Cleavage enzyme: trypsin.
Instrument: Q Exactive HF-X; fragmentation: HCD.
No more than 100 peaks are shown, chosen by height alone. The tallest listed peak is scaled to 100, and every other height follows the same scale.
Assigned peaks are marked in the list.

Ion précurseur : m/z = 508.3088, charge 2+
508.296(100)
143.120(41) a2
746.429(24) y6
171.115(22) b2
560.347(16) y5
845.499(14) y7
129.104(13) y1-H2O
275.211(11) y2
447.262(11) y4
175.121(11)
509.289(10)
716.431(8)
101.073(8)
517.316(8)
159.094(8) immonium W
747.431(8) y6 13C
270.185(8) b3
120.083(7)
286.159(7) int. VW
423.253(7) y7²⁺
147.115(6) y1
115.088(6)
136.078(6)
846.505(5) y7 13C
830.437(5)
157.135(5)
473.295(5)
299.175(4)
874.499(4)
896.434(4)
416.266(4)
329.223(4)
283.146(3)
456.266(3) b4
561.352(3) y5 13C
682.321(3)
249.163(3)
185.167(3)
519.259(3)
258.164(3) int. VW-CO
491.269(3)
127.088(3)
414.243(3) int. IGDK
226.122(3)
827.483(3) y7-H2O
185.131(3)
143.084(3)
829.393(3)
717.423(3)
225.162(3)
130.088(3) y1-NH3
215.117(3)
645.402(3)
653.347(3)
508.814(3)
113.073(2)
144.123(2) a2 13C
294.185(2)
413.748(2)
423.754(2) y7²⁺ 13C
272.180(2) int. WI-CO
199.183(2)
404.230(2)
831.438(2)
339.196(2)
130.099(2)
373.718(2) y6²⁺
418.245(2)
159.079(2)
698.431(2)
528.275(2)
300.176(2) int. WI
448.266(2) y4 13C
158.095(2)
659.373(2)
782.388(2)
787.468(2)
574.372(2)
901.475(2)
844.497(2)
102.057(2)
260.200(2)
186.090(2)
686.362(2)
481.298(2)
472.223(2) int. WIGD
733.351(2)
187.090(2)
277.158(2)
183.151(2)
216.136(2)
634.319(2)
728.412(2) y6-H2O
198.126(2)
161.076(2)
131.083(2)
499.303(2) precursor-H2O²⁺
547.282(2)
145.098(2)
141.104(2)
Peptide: GIVWIGDKK - 99%
Mods: none
Molecular formula: C48H78N12O12
Theoretical neutral mass: 1014.5862 Da
Explained intensity: 43%
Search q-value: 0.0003
Neutral mass: 1014.603 Da
Residues whose order the peaks leave open: G1-I2, G6-D7
Probable second peptide in the scan: GMFYDATGR [z=2] - y1 175.121, y4 404.230, y5 519.259, y6 682.321, y7 829.393